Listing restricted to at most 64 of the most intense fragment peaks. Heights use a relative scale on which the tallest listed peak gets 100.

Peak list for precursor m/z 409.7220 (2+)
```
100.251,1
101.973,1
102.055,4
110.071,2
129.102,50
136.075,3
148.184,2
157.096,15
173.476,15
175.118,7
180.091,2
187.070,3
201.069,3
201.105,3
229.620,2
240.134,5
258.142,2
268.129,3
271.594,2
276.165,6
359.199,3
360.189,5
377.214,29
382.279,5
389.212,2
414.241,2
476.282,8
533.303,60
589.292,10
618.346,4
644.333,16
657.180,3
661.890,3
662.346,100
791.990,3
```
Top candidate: GVEGVTTR - 0.99
Mods: none
Molecular formula: C33H59N11O13
Theoretical neutral mass: 817.4294 Da
Error: +0.1 ppm
Intensity explained: 77%
Bond coverage: 6 of 7
Neutral mass: 817.429 Da
Peaks accounted for: 102.055 -> immonium E, 129.102 -> a(2), 157.096 -> b(2), 175.118 -> y(1), 187.070 -> int(EG), 258.142 -> a(3), 268.129 -> b(3)-H2O, 276.165 -> y(2), 359.199 -> y(3)-H2O, 360.189 -> y(3)-NH3, 377.214 -> y(3), 476.282 -> y(4), 533.303 -> y(5), 662.346 -> y(6)

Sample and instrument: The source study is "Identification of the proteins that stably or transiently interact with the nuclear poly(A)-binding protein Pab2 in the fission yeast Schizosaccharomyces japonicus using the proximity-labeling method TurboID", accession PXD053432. The sample under study is from Schizosaccharomyces japonicus. Cells lysed in RIPA buffer; biotinylated proteins captured on streptavidin beads, trypsin-digested, desalted on SOLAµ plates; label-free nanoLC-MS/MS (Easy-nLC 1200, 60-min C18 gradient) on Orbitrap Fusion; MaxQuant search. Conditions of this sample: material: vegetative cells; genotype: parental strain (untagged); treatment: no bait (parental control); extract: streptavidin enrichment of biotinylated proteins. The peptides result from digestion with trypsin. Instrument used: Orbitrap Fusion. Fragmentation used: HCD.